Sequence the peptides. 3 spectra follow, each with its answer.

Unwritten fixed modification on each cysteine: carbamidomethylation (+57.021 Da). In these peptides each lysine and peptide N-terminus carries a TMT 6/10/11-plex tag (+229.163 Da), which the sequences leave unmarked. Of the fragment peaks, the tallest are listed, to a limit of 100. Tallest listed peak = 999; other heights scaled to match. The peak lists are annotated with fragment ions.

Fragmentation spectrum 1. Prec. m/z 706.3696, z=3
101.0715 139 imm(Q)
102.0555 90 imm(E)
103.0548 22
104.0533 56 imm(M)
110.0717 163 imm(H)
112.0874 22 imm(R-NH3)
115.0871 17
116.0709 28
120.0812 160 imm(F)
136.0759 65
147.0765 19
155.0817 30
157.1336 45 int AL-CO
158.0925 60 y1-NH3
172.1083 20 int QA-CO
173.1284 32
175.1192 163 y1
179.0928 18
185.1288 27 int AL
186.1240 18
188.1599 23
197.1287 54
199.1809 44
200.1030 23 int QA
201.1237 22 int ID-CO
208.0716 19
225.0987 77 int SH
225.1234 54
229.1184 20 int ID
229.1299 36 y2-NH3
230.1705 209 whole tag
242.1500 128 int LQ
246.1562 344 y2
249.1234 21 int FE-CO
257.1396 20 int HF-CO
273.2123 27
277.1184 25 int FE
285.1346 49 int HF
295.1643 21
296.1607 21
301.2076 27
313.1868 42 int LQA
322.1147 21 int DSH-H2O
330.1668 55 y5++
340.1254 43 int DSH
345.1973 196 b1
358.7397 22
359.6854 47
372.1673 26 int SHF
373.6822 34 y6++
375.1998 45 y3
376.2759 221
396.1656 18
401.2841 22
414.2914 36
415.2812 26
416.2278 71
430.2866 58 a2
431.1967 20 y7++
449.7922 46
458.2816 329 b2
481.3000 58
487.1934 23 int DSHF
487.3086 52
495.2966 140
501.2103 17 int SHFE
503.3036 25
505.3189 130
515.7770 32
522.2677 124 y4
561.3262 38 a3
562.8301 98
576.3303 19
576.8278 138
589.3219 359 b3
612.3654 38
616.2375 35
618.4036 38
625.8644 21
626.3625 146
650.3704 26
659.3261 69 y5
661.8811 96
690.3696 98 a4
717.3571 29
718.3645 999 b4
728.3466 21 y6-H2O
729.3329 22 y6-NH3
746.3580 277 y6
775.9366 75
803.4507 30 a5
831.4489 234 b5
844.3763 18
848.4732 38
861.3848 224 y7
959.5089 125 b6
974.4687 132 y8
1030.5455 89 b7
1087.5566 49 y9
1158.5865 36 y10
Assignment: DLMELQALIDSHFEAR (confidence 99%)
Intensity explained: 71%
Protein match: Troponin T, fast skeletal muscle (Tnnt3, Q9QZ47)
Species: Mus musculus
Order not fixed by the main ion series: none

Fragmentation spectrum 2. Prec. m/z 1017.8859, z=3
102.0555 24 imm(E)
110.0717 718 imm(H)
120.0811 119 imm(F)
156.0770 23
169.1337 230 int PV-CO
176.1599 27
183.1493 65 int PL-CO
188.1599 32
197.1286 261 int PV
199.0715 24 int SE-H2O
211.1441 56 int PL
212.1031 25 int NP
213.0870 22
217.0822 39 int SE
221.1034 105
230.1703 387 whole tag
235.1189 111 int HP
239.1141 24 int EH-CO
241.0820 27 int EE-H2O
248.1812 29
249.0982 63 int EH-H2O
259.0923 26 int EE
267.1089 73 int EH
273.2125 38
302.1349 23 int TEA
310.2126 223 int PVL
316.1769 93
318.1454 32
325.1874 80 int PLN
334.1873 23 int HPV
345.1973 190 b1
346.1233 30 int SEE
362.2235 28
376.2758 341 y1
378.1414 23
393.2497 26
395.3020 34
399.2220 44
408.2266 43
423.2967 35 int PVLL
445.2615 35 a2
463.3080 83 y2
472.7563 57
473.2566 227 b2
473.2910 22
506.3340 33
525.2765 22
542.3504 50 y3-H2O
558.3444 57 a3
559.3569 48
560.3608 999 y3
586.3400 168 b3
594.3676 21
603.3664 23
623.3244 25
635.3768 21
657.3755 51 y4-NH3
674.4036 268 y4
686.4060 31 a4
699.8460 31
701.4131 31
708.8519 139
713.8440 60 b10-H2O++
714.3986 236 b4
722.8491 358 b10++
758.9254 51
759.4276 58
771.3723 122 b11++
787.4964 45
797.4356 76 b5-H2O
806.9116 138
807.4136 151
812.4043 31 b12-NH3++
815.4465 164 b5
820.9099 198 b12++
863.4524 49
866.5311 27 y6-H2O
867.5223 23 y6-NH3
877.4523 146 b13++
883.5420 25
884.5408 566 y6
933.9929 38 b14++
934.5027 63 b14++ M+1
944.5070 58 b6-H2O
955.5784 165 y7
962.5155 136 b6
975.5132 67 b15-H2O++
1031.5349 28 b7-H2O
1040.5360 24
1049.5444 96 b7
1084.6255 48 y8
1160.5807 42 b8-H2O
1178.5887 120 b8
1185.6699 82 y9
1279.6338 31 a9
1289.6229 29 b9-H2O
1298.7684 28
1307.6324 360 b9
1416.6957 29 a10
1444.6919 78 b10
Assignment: DQLQTFSEEHPVLLTEAPLNPSK (confidence 99%)
Intensity explained: 84%
Protein match: Beta-centractin (Actr1b, Q8R5C5)
Species: Mus musculus
Order not fixed by the main ion series: P18-L19

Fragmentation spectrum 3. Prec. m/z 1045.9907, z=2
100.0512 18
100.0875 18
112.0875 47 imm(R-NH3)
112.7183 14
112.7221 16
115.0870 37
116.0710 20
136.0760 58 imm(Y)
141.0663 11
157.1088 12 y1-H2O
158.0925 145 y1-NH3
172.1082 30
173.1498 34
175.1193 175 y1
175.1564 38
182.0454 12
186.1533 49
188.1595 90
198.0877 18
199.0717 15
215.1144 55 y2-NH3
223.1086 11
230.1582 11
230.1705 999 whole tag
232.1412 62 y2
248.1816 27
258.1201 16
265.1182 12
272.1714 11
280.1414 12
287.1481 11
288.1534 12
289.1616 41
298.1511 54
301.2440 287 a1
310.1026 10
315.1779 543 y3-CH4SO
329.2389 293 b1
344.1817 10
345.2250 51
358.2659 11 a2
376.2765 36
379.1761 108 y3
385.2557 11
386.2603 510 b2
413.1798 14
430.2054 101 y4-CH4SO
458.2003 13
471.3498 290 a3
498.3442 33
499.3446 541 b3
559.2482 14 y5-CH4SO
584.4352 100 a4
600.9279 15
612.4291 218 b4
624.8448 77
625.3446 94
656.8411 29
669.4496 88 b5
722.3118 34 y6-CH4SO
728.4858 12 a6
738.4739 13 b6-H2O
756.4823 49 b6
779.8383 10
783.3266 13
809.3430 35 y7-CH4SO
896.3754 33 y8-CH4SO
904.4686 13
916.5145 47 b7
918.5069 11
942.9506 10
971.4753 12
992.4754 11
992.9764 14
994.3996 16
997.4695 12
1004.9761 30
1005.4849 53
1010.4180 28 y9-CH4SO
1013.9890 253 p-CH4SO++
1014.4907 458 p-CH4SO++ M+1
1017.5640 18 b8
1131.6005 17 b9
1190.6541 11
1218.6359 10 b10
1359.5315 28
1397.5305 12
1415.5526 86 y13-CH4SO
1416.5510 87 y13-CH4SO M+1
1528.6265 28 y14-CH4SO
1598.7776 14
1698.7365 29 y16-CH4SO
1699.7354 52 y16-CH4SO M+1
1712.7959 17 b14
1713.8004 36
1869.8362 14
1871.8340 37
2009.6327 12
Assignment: VGLIGSCTNSSYEDM(ox)GR (confidence 99%)
Intensity explained: 81%
Protein match: Aconitate hydratase, mitochondrial (Aco2, Q99KI0)
Species: Mus musculus
Order not fixed by the main ion series: S11-D14

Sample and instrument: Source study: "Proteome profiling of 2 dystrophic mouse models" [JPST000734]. Taxon: Mus musculus. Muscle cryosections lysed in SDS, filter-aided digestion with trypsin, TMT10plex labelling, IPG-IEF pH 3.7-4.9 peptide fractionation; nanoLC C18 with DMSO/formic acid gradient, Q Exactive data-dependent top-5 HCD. The digesting enzyme was trypsin. These are HCD spectra acquired on Q Exactive.